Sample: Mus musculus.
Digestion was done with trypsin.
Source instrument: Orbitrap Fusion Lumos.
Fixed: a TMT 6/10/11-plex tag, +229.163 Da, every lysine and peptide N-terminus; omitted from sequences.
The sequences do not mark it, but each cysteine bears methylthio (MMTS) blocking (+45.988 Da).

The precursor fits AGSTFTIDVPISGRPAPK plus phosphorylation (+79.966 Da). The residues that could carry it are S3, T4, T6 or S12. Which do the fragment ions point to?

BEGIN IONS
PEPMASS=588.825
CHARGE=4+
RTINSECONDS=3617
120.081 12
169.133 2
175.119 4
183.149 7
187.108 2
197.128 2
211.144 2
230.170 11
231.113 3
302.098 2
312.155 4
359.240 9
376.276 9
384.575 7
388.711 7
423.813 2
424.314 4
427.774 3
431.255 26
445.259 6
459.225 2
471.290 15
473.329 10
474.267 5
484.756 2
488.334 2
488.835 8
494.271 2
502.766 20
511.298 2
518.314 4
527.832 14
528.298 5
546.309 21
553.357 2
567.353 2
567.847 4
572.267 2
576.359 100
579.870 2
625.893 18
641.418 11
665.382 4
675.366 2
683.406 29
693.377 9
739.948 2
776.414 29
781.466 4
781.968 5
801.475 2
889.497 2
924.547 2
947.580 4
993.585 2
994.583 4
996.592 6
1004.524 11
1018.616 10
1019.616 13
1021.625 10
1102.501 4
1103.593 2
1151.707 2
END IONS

b(4) at 546.309 and b(5) at 693.377 will fit T6 but will not fit T4. The evidence from b(3) at 445.259, b(4) at 546.309 and b(5) at 693.377 fits T6 and not S3. Localization to T6 is in line with y(9) 2+ at 576.359, y(10) 2+ at 625.893 and y(11) 2+ at 683.406; localization to S12 is not. It is on T6, making the peptide AGSTFT[+79.9663]IDVPISGRPAPK.

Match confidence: 0.99
Fragment assignments: 376.276 y(1), 473.329 y(2), 641.418 y(4), 427.774 y(6) 2+, 471.290 y(7) 2+, 527.832 y(8) 2+, 1151.707 y(9), 576.359 y(9) 2+, 384.575 y(9) 3+, 625.893 y(10) 2+, 683.406 y(11) 2+, 739.948 y(12) 2+, 445.259 b(3), 546.309 b(4), 693.377 b(5), 1102.501 b(8), 924.547 y(7)-NH3, 567.353 y(9)-H2O 2+, 567.847 y(9)-NH3 2+, 781.466 y(13)-H3PO4 2+, 528.298 b(4)-H2O, 675.366 b(5)-H2O, 776.414 b(6)-H3PO4, 889.497 b(7)-H3PO4, 1004.524 b(8)-H3PO4, 1103.593 b(9)-H3PO4, 518.314 a(4), 665.382 a(5), 169.133 internal VP-CO, 183.149 internal PI-CO, 197.128 internal VP, 211.144 internal PI, 312.155 internal DVP, 511.298 internal PISGR, 120.081 imm(F), 230.170 whole tag, 781.968 y(13)-H3PO4 2+ isotope